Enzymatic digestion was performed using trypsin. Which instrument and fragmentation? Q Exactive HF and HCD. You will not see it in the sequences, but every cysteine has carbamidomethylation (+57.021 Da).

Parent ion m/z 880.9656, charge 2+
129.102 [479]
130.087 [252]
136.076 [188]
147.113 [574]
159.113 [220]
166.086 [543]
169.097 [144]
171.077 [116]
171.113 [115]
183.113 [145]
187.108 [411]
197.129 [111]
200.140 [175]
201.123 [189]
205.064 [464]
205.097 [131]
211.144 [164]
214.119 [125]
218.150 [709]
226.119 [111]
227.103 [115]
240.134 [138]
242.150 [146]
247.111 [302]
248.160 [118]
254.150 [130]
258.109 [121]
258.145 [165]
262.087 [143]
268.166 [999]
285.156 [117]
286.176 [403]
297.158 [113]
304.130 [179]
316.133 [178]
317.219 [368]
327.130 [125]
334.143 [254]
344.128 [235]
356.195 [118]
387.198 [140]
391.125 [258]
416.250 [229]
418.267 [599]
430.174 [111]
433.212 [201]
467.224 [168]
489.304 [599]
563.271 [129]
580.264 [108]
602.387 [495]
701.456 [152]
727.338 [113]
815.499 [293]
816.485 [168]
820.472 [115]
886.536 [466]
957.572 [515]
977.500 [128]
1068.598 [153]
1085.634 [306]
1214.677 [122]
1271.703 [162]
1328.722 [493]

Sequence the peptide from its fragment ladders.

The uncharged mass of the precursor at m/z 880.9656 (2+) is 1759.917 Da.

y series, reading in from the C-terminus, initial value water plus a proton (19.018):
y1 147.113: +128.095 = K
y2 218.150: +71.037 = A
y3 317.219: +99.069 = V
y4 418.267: +101.048 = T
y5 489.304: +71.037 = A
y6 602.387: +113.083 = L/I
y7 701.456: +99.069 = V
y8 815.499: +114.043 = N
y9 886.536: +71.037 = A
y10 957.572: +71.036 = A
y11 1085.634: +128.062 = Q
y12 1214.677: +129.043 = E
y13 1271.703: +57.026 = G
y14 1328.722: +57.019 = G
Last y -> MH+ (whole peptide): 432.20 = a gap that this step does not resolve

In the b series, reading runs from the N-terminus and begins at a proton (1.007):
b2 187.108: +186.101 = possibly S + V
b3 286.176: +99.068 = V
b4 433.212: +147.036 = M(+15.99)

The steps fix <gap 186.101>VM(ox)GGEQAANVLATVAK, where a mass stands for residues that they leave open. I and L are not distinguished.

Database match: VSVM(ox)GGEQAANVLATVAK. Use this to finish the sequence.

The gap of 186.101 is VS, calculated 186.100.
Peptide mass: 1759.914 Da (calculated).

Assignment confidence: very strong
Ion assignments:
129.102	y1-H2O+
130.087	y1-NH3+
147.113	y1+
159.113	a2+
169.097	b2-H2O+
171.113	int. VA
187.108	b2+
200.140	y2-H2O+
201.123	y2-NH3+
205.064	int. M(ox)G
214.119	int. NV
218.150	y2+
247.111	int. VM(ox)
258.109	int. EQ
262.087	int. M(ox)GG
268.166	b3-H2O+
285.156	int. ANV
286.176	b3+
316.133	int. SVM(ox)-H2O
317.219	y3+
334.143	int. SVM(ox)
356.195	int. AANV
418.267	y4+
433.212	b4+
489.304	y5+
602.387	y6+
701.456	y7+
815.499	y8+
886.536	y9+
957.572	y10+
1068.598	y11-NH3+
1085.634	y11+
1214.677	y12+
1271.703	y13+
1328.722	y14+